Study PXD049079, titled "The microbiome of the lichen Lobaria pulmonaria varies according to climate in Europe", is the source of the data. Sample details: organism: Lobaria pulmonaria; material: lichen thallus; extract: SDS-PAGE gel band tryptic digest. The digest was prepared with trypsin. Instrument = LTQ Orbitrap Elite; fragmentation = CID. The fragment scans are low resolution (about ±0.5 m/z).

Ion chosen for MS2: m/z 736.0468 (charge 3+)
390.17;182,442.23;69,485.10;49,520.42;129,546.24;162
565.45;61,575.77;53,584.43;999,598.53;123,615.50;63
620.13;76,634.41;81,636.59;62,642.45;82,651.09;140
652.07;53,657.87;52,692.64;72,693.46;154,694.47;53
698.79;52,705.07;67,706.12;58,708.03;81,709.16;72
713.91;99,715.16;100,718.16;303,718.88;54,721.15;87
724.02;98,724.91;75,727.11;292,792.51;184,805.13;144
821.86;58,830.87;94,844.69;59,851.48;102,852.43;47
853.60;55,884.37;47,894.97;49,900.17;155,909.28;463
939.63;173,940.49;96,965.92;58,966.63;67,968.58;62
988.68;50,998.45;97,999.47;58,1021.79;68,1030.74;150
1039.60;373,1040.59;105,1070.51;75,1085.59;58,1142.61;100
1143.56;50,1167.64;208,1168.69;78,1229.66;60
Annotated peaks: y3 at 390.17, b10(2+) at 485.10, b11(2+) at 520.42, y5 at 546.24, y10(2+) at 584.43, b6 at 598.53, y11(2+) at 620.13, b13(2+) at 634.41, y6 at 693.46, y6 isotope at 694.47, b14(2+) at 708.03, y7 at 792.51, y15(2+) at 805.13, b16(2+) at 830.87, b9 at 853.60, b18-H2O(2+) at 900.17, b18(2+) at 909.28, y8 at 939.63, b10 at 968.58, b20(2+) or y20-H2O(2+) at 1030.74, y20(2+) or b11 at 1039.60, y9 at 1070.51, y10 at 1167.64, y10 isotope at 1168.69
First choice: KVVISAPSADAPMFVM[+15.9949]GVNEK, 0.99
Modified residues: oxidation on M16 | Elemental formula: C97H160N24O30S2 | Error: +0.5 ppm | Share of listed intensity explained: 57% | Bond coverage: 10 of 20 | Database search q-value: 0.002 | Observed mass: 2205.119 Da | Order not shown by the fragments: K1-A6, P7-A9, G17-V18, N19-K21